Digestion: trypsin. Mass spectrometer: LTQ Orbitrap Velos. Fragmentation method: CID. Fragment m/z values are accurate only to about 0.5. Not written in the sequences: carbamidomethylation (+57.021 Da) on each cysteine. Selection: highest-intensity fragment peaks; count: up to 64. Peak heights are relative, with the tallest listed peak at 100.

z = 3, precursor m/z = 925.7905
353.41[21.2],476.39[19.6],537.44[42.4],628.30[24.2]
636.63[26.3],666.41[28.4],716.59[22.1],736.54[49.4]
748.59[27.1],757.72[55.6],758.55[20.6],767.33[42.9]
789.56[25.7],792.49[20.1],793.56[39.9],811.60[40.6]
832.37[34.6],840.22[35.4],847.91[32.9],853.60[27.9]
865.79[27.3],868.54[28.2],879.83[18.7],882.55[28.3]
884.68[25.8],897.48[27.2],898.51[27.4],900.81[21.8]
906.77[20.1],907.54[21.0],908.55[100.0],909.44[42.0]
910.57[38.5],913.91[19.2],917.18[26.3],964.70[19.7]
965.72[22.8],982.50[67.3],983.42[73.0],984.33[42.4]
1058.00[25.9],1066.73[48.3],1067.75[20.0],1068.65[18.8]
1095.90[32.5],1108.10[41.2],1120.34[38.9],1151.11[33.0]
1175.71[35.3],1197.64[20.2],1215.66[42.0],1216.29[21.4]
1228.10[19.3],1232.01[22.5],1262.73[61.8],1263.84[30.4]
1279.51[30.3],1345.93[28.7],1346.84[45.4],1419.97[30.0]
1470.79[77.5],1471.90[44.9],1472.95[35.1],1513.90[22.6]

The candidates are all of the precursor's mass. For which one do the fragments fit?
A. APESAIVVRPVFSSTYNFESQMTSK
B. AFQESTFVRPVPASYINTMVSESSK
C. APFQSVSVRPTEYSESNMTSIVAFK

AFQESTFVRPVPASYINTMVSESSK, listed as B. Matching b and y ions: 2 for A, 19 for B and 2 for C.

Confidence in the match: 99%
Ions assigned: 537.44 y5 | 636.63 y6 +V | 767.33 y7 +M | 868.54 y8 +T | 982.50 y9 +N | 1095.90 y10 +I | 1345.93 y12 +SY | 1513.90 y14 +PA | 757.72 y14(2+) | 983.42 y18(2+) | 1279.51 y23(2+) | 476.39 b4 | 811.60 b7 +STF | 1066.73 b9 +VR | 1262.73 b11 +PV | 897.48 b16(2+) | 1120.34 b20(2+) | 1228.10 b22(2+) +SE | 964.70 y9-H2O | 748.59 y14-H2O(2+) | 882.55 a8 | 1067.75 b9+i | 1263.84 b11+i